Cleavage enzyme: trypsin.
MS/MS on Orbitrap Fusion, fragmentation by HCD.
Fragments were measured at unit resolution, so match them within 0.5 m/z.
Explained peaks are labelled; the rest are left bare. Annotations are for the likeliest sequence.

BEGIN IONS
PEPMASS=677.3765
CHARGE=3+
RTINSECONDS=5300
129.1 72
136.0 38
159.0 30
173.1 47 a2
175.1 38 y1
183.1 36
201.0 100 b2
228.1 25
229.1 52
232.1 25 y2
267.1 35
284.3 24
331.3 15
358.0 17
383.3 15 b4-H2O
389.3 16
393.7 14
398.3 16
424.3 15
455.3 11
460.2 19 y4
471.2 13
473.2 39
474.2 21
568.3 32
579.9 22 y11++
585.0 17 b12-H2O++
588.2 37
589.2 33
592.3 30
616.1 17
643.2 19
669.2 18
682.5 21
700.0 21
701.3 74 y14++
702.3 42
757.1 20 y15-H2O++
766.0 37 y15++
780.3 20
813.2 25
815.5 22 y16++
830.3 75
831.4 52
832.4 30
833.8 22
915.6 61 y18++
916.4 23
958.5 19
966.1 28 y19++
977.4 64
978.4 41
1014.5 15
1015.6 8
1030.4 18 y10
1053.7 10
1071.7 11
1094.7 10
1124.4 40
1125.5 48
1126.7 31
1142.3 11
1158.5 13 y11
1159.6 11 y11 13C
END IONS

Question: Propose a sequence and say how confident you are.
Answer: VTSLVESGVKEGASLLLDGR (0.98)

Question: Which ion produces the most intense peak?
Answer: The ion at m/z 201.0 is b2, corresponding to the first 2 residues (VT), charge 1+.